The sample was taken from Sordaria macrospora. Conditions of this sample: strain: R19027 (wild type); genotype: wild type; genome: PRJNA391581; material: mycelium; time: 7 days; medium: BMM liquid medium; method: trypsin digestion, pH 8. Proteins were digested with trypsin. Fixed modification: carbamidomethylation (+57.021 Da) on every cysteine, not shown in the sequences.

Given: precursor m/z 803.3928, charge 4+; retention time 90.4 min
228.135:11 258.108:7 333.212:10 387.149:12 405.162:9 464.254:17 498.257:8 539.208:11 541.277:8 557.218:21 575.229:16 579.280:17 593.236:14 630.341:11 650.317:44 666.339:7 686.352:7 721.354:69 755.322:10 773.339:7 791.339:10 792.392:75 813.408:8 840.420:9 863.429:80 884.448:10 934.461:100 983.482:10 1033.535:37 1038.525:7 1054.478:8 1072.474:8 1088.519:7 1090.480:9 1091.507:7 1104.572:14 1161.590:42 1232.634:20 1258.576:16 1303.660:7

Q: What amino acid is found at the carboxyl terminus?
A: K, that is, lysine.

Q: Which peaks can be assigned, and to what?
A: y3 +SVK at 333.212; y4 +M at 464.254; y5 +D at 579.280; y6 +A at 650.317; y7 +A at 721.354; y8 +A at 792.392; y9 +A at 863.429; y10 +A at 934.461; y11 +V at 1033.535; y12 +A at 1104.572; y13 +G at 1161.590; y14 +A at 1232.634; y15 +A at 1303.660; b4 at 405.162; b6 +ST at 593.236; b8 +PT at 791.339; b11 +PTT at 1090.480; b13 +PA at 1258.576; b3-18 at 258.108; b4-18 at 387.149; b6-18 at 575.229; b8-18 at 773.339; b11-18 at 1072.474; internal GAV at 228.135; internal PTPTT at 498.257

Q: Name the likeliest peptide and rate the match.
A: STSESTPTPTTPAFAATATSAAGAVAAAAADMSVK
Estimated probability: 99%

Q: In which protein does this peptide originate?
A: Glucose-6-phosphate 1-epimerase (SMACR_04833, A0A8S8ZRA4), residues 117 to 151.

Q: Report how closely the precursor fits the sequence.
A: Theory gives m/z 803.3922; the error is then +0.7 ppm.